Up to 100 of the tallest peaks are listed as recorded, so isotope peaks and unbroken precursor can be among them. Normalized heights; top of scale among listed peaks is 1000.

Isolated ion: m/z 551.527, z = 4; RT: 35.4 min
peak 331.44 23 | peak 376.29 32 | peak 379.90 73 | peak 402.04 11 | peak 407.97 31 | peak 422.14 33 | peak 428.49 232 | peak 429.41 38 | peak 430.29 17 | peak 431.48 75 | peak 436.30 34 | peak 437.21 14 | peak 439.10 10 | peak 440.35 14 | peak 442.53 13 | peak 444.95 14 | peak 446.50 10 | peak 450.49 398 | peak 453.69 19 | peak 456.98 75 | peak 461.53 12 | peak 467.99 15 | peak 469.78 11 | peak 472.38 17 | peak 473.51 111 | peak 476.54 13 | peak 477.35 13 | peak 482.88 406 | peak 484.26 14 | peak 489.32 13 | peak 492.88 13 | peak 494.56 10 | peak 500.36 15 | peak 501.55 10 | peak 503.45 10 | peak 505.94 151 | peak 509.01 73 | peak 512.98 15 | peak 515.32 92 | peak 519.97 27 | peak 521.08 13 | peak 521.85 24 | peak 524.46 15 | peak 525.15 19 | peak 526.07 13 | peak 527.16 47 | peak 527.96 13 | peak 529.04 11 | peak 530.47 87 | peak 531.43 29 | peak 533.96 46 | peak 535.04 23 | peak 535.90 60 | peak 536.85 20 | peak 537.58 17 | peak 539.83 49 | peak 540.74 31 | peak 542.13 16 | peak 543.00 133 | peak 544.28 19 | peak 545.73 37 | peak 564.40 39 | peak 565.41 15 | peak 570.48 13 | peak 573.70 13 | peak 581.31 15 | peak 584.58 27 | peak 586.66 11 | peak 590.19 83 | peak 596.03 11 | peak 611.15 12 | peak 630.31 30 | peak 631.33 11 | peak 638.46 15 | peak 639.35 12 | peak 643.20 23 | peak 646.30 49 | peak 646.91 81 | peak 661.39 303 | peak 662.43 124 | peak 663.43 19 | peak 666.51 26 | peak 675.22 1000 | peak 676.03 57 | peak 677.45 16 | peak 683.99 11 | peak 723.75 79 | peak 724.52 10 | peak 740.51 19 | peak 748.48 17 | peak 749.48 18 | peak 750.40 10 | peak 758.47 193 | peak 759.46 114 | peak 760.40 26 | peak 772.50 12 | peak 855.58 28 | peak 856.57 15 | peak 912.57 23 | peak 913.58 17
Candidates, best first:
  [TMT6plex]-GMPNHIHM[Oxidation]GAGPPPQFNR | near certain, 98%
Modified residues: a TMT 6/10/11-plex tag on the N-terminus and oxidation on M8; Bond coverage: 7 of 17; From protein: Protein CASC3 (CASC3, O15234); Position in protein: 491-508; Observed mass: 2202.079 Da
Assigned peaks:
y3 436.30
y4 564.40
y5 661.39
y6 758.47
y7 855.58
y7++ 428.49
y8 912.57
b3 515.32
b11++ 675.22
b11+++ 450.49
b12+++ 482.88
b15+++ 590.19
y4 13C 565.41
y5 13C 662.43
y6 13C 759.46
y7 13C 856.57
y8 13C 913.58

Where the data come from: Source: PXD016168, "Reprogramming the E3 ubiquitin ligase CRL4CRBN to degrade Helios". Organism of origin: Homo sapiens. Recorded for this sample: run type: fraction series; strain: Jurkat; material: cells; health: T-cell acute lymphoblastic leukemia cell line; time: 4 hours; tmt channels: vehicle (DMSO) x3, ALV1 1 µM, ALV2 1 µM; fraction: 18. The proteins were cleaved with trypsin. Instrument: Orbitrap Fusion Lumos, CID. MS2 resolution: low (0.5 m/z tolerance).